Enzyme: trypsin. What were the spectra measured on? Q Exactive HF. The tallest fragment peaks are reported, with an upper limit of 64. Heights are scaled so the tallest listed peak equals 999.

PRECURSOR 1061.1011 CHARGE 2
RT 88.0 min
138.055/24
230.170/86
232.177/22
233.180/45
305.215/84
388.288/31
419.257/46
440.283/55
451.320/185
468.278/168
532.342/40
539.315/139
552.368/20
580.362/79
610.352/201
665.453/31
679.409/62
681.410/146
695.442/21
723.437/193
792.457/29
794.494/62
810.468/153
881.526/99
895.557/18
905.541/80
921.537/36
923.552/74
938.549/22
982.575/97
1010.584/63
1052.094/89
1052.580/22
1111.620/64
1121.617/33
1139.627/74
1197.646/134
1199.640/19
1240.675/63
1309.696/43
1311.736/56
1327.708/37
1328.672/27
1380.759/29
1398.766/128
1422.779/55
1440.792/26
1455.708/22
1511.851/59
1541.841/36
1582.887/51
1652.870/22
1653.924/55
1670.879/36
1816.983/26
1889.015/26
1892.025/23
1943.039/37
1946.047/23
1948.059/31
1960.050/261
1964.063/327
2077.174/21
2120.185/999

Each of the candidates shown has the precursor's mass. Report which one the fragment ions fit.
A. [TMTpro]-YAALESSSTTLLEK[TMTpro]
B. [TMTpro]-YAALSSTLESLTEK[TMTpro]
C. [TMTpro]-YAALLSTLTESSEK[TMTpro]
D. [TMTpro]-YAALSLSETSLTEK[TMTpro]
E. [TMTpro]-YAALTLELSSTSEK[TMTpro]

Answer D: [TMTpro]-YAALSLSETSLTEK[TMTpro]. Matched b and y ion counts: 12 for A, 22 for B, 13 for C, 25 for D and 12 for E.

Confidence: 99%
Peak assignments: y1 451.32, y2 580.36, y3 681.41, y4 794.49, y5 881.53, y6 982.58, y7 1111.62, y9 1311.74, y10 1398.77, y11 1511.85, y12 1582.89, y13 1653.92, b1 468.28, b2 539.32, b3 610.35, b4 723.44, b5 810.47, b6 923.55, b7 1010.58, b8 1139.63, b9 1240.68, b10 1327.71, b11 1440.79, b12 1541.84, b13 1670.88, y10-H2O 1380.76, b5-H2O 792.46, b6-H2O 905.54, b8-H2O 1121.62, b10-H2O 1309.70, b11-H2O 1422.78, b13-H2O 1652.87, a1 440.28, a4 695.44, a6 895.56, parent-H2O++ 1052.09, parent-NH3++ 1052.58, intact tag 305.22